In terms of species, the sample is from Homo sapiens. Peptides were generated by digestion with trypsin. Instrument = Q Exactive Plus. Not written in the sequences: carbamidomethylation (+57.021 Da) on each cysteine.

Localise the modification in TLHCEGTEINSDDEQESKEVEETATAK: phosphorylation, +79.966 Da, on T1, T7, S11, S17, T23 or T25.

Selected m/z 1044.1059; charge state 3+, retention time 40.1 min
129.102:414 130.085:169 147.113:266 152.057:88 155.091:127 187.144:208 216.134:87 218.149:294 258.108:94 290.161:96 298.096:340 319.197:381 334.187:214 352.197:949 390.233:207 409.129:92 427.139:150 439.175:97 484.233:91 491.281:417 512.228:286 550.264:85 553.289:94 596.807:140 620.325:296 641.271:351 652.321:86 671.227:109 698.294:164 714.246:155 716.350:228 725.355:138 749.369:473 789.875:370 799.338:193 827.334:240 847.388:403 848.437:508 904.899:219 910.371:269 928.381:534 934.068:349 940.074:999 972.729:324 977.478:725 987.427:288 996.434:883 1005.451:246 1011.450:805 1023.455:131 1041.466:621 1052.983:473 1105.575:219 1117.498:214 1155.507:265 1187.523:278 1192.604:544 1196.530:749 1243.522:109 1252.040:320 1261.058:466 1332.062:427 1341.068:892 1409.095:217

Result: site S11, TLHCEGTEINS[Phospho]DDEQESKEVEETATAK. What is seen for b8 at 928.381, b9 at 1041.466 and b10 at 1155.507 fits S11 and does not fit T7. Ion evidence (y14(2+) at 789.875, y15(2+) at 847.388 and y11 at 1192.604) fits S11, not S17. Looking at b3 at 352.197, b8 at 928.381 and b9 at 1041.466, the match is with S11, not with T1.

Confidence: 0.99
Fragment matches: 147.113 (y1), 218.149 (y2), 319.197 (y3), 390.233 (y4), 491.281 (y5), 620.325 (y6), 749.369 (y7), 848.437 (y8), 977.478 (y9), 1105.575 (y10), 553.289 (y10(2+)), 1192.604 (y11), 596.807 (y11(2+)), 725.355 (y13(2+)), 789.875 (y14(2+)), 847.388 (y15(2+)), 904.899 (y16(2+)), 972.729 (y25(3+)), 352.197 (b3), 512.228 (b4), 641.271 (b5), 698.294 (b6), 799.338 (b7), 928.381 (b8), 1041.466 (b9), 1155.507 (b10), 129.102 (y1-H2O), 130.085 (y1-NH3), 652.321 (y12-H2O(2+)), 716.350 (y13-H2O(2+)), 996.434 (y18-H3PO4(2+)), 1052.983 (y19-H3PO4(2+)), 1117.498 (y20-H3PO4(2+)), 1196.530 (y22-H3PO4(2+)), 1261.058 (y23-H3PO4(2+)), 1341.068 (y24-H3PO4(2+)), 334.187 (b3-H2O), 910.371 (b8-H2O), 1023.455 (b9-H2O), 187.144 (a2), 484.233 (a4), 1011.450 (p-H3PO4(3+)), 216.134 (int(SK)), 258.108 (int(EQ)), 298.096 (int(HC)), 409.129 (int(HCE-H2O)), 427.139 (int(HCE))